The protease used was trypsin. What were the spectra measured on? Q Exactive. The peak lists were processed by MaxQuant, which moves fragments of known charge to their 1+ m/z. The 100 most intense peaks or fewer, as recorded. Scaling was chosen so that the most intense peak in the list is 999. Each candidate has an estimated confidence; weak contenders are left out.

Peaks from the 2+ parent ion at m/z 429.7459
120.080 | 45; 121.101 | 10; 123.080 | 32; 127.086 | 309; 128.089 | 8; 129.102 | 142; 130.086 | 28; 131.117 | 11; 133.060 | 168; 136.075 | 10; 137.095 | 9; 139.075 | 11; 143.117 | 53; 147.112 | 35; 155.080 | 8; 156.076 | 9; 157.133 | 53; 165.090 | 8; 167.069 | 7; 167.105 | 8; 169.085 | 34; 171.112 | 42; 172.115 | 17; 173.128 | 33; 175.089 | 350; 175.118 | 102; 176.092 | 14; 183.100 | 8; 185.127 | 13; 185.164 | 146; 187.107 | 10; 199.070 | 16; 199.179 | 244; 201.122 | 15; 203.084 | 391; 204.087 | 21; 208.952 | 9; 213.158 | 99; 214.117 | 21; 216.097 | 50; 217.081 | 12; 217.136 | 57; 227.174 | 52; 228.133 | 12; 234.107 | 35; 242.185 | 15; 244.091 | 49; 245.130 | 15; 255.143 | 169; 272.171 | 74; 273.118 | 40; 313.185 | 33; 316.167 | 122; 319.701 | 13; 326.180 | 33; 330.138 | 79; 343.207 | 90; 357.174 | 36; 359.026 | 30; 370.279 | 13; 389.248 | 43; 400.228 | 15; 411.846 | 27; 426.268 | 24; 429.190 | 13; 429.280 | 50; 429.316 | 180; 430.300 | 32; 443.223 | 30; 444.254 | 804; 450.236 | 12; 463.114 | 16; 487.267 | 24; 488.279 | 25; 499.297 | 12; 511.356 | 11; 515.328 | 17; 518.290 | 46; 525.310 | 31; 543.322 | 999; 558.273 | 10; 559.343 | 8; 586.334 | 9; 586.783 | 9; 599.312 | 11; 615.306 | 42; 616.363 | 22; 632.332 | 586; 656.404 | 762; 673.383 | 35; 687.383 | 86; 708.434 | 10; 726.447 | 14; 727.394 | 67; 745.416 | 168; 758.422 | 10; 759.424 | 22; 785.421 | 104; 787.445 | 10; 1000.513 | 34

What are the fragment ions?
  173.128 int VT-CO
  175.089 a2
  175.118 y1
  176.092 a2 isotope
  185.164 int IV-CO
  201.122 int VT
  203.084 b2
  204.087 b2 isotope
  213.158 int IV
  214.117 y4-NH3^2+
  217.136 int MI-CO
  245.130 int MI
  255.143 y2-NH3
  272.171 y2
  316.167 b3
  319.701 y6-H2O^2+
  326.180 y3-NH3
  343.207 y3
  444.254 y4
  525.310 y5-H2O
  543.322 y5
  656.404 y6
  787.445 y7

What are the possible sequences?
{"AMIVTAPR": "very high, 99%"}

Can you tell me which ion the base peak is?
Ion: y5. m/z: 543.322. Corresponds to the last 5 residues (VTAPR), charge 1+.